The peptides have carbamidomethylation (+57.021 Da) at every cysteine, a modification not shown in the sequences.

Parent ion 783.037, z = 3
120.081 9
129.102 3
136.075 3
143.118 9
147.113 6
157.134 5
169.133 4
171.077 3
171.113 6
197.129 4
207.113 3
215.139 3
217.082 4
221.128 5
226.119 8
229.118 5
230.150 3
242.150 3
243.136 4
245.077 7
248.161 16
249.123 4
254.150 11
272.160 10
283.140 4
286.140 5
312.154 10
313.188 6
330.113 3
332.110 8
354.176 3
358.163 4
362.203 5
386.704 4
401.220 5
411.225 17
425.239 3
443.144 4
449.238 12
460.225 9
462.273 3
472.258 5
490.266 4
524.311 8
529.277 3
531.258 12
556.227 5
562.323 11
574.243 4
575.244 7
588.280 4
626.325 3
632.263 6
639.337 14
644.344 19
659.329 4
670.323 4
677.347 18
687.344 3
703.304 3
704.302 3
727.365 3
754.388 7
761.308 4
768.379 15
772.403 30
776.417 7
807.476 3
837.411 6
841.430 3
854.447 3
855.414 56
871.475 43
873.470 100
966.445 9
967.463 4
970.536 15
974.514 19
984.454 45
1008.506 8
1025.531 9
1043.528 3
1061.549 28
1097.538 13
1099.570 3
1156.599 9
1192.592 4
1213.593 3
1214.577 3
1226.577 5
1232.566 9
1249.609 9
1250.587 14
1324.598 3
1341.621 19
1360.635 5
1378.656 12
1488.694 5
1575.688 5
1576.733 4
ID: GLTFAGPQSFDELESEDLYTK
Conf.: 99%
Mods: none; Monoisotopic mass: 2346.0903 Da; Share of listed intensity explained: 51%; Bonds covered: 17 of 20; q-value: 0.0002; Protein: 26S proteasome regulatory subunit 6B (LOC113496212, A0A7E5VS51); Position in protein: 20-40; Order not shown by the fragments: G1-L2, F4-A5, G6-P7
Peak identities: 855.414 is y7 | 984.454 is y8 | 772.403 is b8 | 644.344 is b7 | 1341.621 is y11 | 411.225 is y3 | 248.161 is y2 | 768.379 is y6 | 639.337 is y5 | 1250.587 is b12 | 1097.538 is y9 | 254.150 is b3-H2O | 272.160 is b3 | 1232.566 is b12-H2O | 143.118 is a2 | 120.081 is Imm-F | 966.445 is y8-H2O | 226.119 is internal-PQ | 524.311 is y4 | 332.110 is internal-SED | 245.077 is internal-DE | 754.388 is b8-H2O | 575.244 is internal-PQSFD | 147.113 is y1 | 837.411 is y7-H2O | 171.113 is b2 | 1488.694 is y12 | 229.118 is internal-DL | 221.128 is internal-TF-CO | 1575.688 is y13 | 1226.577 is y10 | 472.258 is b5-H2O | 401.220 is b4-H2O | 283.140 is internal-GPQ | 197.129 is internal-LT-H2O | 490.266 is b5 | 358.163 is internal-DEL | 249.123 is internal-TF | 243.136 is internal-EL | 217.082 is internal-ES | 215.139 is internal-LT | 462.273 is a5 | 841.430 is b9-H2O | 529.277 is b6-H2O | 230.150 is y2-H2O | 354.176 is internal-AGPQ | 626.325 is b7-H2O | 1324.598 is y11-NH3 | 136.075 is Imm-Y | 129.102 is y1-H2O

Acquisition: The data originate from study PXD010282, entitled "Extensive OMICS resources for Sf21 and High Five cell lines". Species listed for the study: Spodoptera frugiperda and Trichoplusia ni. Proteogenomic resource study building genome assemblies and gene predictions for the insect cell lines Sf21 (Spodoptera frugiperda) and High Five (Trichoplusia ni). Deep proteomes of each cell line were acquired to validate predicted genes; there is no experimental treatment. Conditions of this sample: strain: High Five; material: cells; extract: tryptic peptides, high pH reversed-phase prefractionated; method: MaxQuant Andromeda peak list, HCD FTMS. Protease for the digest: trypsin. Fragment m/z values are singly charged equivalents where a charge could be assigned, and as recorded otherwise.